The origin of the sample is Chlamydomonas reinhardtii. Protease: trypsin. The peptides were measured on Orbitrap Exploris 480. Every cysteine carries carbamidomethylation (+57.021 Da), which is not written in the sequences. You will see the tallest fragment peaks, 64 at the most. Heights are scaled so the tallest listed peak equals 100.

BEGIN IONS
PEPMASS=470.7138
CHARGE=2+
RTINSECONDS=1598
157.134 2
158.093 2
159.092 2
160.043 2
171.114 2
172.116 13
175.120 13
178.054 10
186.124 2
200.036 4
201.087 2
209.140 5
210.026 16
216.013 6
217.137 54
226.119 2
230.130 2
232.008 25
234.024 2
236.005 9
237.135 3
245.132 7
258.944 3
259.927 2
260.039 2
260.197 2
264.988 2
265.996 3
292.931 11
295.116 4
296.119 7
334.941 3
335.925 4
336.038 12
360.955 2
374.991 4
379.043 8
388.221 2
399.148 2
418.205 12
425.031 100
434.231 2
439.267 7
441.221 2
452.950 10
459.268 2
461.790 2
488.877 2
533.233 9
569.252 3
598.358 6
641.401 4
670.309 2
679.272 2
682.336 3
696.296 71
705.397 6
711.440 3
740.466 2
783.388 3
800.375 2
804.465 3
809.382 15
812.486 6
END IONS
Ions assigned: y1 = 175.120; y3 = 418.205; y4 = 533.233; y5 = 696.296; y6 = 809.382; b2 = 245.132; y1-NH3 = 158.093; y5-NH3 = 679.272; a2 = 217.137
Interpretation: MIYDQDR (confidence 99%)
Theoretical neutral mass: 939.4120 Da | Share of listed intensity explained: 35% | Protein match: Phospholipid-transporting ATPase (CHLRE_16g656500v5, A0A2K3CT80) | Location: 438-444 | Protein's organism: Chlamydomonas reinhardtii